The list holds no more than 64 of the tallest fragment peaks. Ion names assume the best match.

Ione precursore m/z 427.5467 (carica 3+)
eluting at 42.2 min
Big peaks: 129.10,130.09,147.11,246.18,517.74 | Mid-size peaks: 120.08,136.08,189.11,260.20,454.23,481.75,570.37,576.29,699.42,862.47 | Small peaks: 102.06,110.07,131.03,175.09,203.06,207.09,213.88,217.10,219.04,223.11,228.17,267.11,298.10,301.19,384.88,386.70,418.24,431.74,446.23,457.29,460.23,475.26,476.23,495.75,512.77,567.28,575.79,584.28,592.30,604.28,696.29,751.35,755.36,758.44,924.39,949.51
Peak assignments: y1 (147.11); y3 (301.19); y4 (457.29); y5 (570.37); y6 (699.42); y7 (862.47); y7 2+ (431.74); y8 (949.51); y8 2+ (475.26); y10 2+ (584.28); b2 (217.10); y1-H2O (129.10); y1-NH3 (130.09); a2 (189.11); imm E (102.06); imm Y (136.08)
Proposed peptide: LCDSYEIRPGK (very likely)
PTMs: none; Molecular formula: C55H89N15O18S; Theoretical neutral mass: 1279.6231 Da; Intensity explained: 37%; Backbone bonds with an ion: 9 of 10; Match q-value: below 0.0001; Protein match: Heterogeneous nuclear ribonucleoprotein Q (Hnrnpr, Q8VHM5); Position in protein: 225-235; Protein's organism: Mus musculus; Neutral mass: 1279.618 Da; Order not fixed by the main ion series: P9-G10

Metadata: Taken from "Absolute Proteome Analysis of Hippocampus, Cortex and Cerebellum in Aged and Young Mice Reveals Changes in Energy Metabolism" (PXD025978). The sample under study is from Mus musculus. Brain regions lysed in SDS; MED FASP digestion with LysC then trypsin without cysteine alkylation; LC-MS/MS on Q Exactive HF; MaxQuant analysis with total protein approach quantification. The sample: strain: C57BL/10J; extract: SDS lysate, MED FASP LysC and trypsin digest. Enzymatic digestion was performed using trypsin. The spectra come from Q Exactive HF, and fragmentation was by HCD.